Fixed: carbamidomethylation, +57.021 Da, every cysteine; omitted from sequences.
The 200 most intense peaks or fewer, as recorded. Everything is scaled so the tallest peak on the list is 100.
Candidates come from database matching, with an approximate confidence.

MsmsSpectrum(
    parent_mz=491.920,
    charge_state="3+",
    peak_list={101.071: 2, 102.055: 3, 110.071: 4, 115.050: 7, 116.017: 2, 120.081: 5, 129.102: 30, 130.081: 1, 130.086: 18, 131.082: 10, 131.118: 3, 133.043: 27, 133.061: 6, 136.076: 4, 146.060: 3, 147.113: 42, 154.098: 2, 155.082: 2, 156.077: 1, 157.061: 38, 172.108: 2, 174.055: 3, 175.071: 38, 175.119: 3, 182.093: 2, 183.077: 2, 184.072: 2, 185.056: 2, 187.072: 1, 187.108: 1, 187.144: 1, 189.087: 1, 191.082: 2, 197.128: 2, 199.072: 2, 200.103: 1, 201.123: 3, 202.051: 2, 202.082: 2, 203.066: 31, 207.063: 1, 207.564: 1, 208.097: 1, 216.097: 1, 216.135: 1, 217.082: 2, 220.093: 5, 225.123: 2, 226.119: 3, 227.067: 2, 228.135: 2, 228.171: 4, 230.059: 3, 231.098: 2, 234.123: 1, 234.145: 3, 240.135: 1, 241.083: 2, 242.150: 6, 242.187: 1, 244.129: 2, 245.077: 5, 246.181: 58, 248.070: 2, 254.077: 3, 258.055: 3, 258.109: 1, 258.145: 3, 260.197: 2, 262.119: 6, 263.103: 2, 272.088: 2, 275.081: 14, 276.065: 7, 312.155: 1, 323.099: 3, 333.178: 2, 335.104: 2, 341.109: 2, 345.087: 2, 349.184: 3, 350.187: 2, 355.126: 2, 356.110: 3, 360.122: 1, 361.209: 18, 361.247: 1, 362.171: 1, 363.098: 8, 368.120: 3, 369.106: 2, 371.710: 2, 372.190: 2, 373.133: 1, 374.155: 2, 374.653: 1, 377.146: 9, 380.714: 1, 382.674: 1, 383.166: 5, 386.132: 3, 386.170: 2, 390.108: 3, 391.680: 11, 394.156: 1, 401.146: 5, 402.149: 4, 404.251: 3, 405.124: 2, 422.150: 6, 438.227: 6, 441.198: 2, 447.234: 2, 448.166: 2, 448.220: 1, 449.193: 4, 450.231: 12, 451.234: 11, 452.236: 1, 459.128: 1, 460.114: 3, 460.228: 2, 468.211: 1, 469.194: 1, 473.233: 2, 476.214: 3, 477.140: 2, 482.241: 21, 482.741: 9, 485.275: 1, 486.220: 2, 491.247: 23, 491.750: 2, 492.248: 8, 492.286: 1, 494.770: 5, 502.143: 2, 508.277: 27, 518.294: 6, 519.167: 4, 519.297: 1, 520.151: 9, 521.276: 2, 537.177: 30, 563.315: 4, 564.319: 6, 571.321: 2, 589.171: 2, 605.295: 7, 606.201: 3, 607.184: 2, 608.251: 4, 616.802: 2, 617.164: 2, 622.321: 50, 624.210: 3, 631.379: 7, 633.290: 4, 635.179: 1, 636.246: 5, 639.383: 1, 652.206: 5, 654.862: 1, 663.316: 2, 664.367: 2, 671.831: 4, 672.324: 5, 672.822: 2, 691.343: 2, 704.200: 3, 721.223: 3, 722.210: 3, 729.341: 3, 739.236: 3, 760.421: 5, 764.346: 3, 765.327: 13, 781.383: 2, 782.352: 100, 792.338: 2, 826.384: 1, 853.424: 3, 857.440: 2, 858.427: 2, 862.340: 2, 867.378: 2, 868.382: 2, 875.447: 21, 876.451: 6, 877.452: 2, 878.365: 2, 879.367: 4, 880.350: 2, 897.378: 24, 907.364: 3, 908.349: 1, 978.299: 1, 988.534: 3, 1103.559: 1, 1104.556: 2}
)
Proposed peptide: no confident match

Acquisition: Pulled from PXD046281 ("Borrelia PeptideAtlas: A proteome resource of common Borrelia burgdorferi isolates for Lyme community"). In terms of species, the sample is from Borreliella burgdorferi. Conditions of this sample: run type: fraction series; strain: B31-5A4; extract: total proteome, high pH reversed-phase fractionation; fraction: fraction 5.